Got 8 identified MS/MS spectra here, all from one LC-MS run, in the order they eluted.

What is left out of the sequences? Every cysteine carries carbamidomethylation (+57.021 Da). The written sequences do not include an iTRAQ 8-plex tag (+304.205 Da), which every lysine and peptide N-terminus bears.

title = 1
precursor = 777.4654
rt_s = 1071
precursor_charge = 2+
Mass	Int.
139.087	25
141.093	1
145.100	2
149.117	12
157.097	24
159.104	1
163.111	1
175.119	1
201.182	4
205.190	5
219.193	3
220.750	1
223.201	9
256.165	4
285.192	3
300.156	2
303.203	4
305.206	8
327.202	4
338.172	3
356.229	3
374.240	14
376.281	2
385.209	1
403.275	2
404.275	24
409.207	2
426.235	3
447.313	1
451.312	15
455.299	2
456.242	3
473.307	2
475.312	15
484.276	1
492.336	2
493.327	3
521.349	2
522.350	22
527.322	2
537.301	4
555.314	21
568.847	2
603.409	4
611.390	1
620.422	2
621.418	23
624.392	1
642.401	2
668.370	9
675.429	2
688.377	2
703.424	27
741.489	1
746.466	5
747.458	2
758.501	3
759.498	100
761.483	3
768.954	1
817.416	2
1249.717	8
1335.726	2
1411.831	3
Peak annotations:
- y8^2+, 409.207
- y8, 817.416
- b5^2+, 568.847
- y7, 688.377
- parent-17^2+, 768.954
- y1, 175.119
Likeliest peptide: KEAQAVSGR
Estimated probability: 90%
Calculated monoisotopic mass: 1552.9147 Da
Mass error: +1.0 ppm
From protein: Laminin subunit alpha (C7M84_002668, A0A423TQC0)

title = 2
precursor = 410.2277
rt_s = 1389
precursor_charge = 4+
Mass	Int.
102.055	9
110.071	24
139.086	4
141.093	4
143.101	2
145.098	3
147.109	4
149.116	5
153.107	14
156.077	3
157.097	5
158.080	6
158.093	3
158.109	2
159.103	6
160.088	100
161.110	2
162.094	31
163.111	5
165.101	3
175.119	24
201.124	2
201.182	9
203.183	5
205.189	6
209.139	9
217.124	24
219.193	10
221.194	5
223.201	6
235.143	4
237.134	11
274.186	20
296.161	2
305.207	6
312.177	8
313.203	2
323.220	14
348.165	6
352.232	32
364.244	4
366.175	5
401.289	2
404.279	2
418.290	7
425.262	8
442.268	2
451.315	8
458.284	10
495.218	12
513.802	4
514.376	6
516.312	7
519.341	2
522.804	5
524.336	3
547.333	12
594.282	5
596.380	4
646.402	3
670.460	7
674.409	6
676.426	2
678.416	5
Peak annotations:
- y1, 175.119
- imm H, 110.071
- imm E, 102.055
- y2, 312.177
- y3, 425.262
- y1-17, 158.093
- b1, 442.268
Likeliest peptide: HVEEVESVLHR
Estimated probability: 90%
Calculated monoisotopic mass: 1636.8840 Da
Mass error: -1.4 ppm

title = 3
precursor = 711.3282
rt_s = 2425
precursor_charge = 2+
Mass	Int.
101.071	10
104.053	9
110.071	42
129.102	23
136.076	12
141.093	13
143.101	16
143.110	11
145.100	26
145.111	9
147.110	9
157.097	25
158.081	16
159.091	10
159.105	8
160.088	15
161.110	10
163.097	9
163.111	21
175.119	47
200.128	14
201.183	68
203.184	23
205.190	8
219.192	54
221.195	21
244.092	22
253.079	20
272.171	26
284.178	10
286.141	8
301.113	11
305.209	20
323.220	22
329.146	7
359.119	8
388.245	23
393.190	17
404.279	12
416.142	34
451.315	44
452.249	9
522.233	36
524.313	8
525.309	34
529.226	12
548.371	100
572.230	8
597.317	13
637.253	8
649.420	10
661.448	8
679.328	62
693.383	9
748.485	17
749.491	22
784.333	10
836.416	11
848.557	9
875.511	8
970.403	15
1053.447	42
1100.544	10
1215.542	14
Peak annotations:
- parent-64^2+, 679.328
- y1, 175.119
- y4, 522.233
- intact tag, 305.209
- y3, 393.190
- y7, 970.403
- b4-64, 836.416
- y6, 784.333
- imm W, 159.091
- b1, 452.249
- imm M, 104.053
- y5, 637.253
Likeliest peptide: M[Oxidation]WFDESMR
Estimated probability: 90%
Calculated monoisotopic mass: 1420.6422 Da
Mass error: -0.3 ppm

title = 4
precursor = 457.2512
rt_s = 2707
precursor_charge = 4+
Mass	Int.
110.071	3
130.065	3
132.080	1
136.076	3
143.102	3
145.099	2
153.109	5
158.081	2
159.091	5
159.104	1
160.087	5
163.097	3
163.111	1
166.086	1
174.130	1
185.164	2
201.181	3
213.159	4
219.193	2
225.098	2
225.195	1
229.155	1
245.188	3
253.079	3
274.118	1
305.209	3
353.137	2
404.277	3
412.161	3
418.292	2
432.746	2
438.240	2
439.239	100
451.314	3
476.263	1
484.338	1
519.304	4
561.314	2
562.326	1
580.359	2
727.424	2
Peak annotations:
- imm W, 159.091
- b2, 519.304
- b1, 404.277
- y1, 451.314
- imm H, 110.071
- intact tag, 305.209
- y3, 727.424
- y4^2+, 432.746
- y2, 580.359
- y7^2+, 561.314
- y5^2+, 476.263
Likeliest peptide: VDWAVSHFEK
Estimated probability: 90%
Calculated monoisotopic mass: 1824.9984 Da
Mass error: -12.4 ppm
From protein: Ribosomal protein L3 (C7M84_022333, A0A3R7PW55)

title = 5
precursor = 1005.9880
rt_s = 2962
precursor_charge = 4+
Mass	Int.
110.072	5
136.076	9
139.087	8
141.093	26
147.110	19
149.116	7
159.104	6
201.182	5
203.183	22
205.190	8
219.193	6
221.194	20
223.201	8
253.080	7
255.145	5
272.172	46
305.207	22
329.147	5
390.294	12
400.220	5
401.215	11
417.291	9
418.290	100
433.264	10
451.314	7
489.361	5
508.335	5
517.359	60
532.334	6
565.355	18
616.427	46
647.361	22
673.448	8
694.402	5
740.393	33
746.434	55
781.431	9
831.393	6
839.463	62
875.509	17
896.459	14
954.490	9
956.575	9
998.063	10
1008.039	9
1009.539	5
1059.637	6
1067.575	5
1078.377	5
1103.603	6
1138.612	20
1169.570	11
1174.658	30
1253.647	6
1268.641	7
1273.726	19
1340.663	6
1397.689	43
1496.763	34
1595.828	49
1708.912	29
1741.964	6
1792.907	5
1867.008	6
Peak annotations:
- b4, 746.434
- b3, 647.361
- y3, 565.355
- y6, 896.459
- y8, 1169.570
- b1, 433.264
- y5, 781.431
- b6, 956.575
- imm Y, 136.076
- y1, 451.314
- y9, 1268.641
- b2, 532.334
- b7, 1103.603
- y7, 1009.539
- y2, 508.335
- y4, 694.402
Likeliest peptide: QVDVPIM[Oxidation]TNDDCDAVYGIVGNGVVCIDSEGGK
Estimated probability: 99%
Calculated monoisotopic mass: 4019.9376 Da
Mass error: -3.7 ppm
From protein: Chymotrypsin BII (P36178)

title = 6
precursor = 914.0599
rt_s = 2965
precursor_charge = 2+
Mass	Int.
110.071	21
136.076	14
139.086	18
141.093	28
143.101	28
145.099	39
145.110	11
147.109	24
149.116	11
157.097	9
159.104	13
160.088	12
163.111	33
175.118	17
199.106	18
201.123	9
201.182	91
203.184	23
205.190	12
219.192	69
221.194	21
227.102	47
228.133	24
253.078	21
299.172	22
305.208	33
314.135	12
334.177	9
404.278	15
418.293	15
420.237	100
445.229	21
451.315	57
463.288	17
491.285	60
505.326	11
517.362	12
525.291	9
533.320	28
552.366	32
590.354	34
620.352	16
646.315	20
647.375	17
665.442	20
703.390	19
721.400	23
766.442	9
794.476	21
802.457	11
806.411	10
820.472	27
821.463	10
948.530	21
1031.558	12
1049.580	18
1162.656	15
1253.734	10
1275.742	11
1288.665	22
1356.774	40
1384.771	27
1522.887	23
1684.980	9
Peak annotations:
- b1, 420.237
- y1, 451.315
- intact tag, 305.208
- y2, 552.366
- b2, 533.320
- b5, 820.472
- b4, 721.400
- b6, 948.530
- y3, 665.442
- b4-18, 703.390
- b7, 1049.580
- b3, 620.352
- b8, 1162.656
- b7-18, 1031.558
- b9, 1275.742
- a2, 505.326
- b5-18, 802.457
Likeliest peptide: DLSTVQTLLTK
Estimated probability: 99%
Calculated monoisotopic mass: 1826.0974 Da
Mass error: +4.3 ppm
From protein: Spectrin alpha chain (C7M84_018870, A0A3R7LUE4)

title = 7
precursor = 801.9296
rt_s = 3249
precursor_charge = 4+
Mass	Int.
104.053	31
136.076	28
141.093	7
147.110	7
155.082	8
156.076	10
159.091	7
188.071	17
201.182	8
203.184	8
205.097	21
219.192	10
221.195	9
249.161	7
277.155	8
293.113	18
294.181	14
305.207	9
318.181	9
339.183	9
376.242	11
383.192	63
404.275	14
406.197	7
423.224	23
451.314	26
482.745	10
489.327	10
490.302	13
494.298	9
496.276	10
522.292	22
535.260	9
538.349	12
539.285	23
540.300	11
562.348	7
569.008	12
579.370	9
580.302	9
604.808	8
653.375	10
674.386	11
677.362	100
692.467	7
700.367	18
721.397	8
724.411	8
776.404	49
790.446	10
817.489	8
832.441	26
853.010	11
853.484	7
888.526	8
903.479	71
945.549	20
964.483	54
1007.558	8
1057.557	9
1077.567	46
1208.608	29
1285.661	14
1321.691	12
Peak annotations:
- y6-18, 964.483
- imm M, 104.053
- y1, 451.314
- b12^2+, 945.549
- y2, 538.349
- b10^2+, 853.010
- y6-18^2+, 482.745
- y3, 653.375
- y4, 724.411
- b9^2+, 817.489
- b11^2+, 888.526
Likeliest peptide: LGKLEQELNAANMAMEEADSK
Estimated probability: 90%
Calculated monoisotopic mass: 3203.6934 Da
Mass error: -1.3 ppm
From protein: Putative myosin heavy chain, non-muscle-like (C7M84_023302, A0A3R7MQU7)

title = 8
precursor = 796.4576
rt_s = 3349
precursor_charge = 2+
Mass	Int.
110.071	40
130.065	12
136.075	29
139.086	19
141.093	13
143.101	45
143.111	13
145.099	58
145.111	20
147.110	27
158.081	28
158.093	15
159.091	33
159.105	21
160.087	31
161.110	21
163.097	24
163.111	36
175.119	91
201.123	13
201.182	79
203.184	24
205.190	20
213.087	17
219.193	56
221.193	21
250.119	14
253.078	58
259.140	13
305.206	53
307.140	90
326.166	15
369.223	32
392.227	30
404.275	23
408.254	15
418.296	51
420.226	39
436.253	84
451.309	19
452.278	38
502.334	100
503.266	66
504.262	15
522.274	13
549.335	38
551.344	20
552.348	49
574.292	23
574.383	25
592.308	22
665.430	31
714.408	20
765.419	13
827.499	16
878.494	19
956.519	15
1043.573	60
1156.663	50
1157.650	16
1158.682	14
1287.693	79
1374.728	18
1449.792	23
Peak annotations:
- y4, 502.334
- y1, 175.119
- b1, 436.253
- y9, 1043.573
- y10, 1156.663
- b2, 549.335
- y6, 714.408
- b5, 878.494
- y7, 827.499
- a1, 408.254
- y1-17, 158.093
- y2-17, 259.140
- b4, 765.419
Likeliest peptide: MISELPDLLTR
Estimated probability: 99%
Calculated monoisotopic mass: 1590.8958 Da
Mass error: +3.1 ppm
From protein: ALG-2 interacting protein x (C7M84_005137, A0A3R7PT21)

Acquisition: The sample analysed here came from Penaeus vannamei. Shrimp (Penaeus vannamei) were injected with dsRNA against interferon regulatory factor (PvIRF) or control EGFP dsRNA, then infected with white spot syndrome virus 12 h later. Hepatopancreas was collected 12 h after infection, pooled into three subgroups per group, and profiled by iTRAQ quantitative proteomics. The sample: material: hepatopancreas; treatment: white spot syndrome virus infection; time: 12 h post infection. Digestion of the proteins employed trypsin. For these measurements the instrument was Q Exactive HF.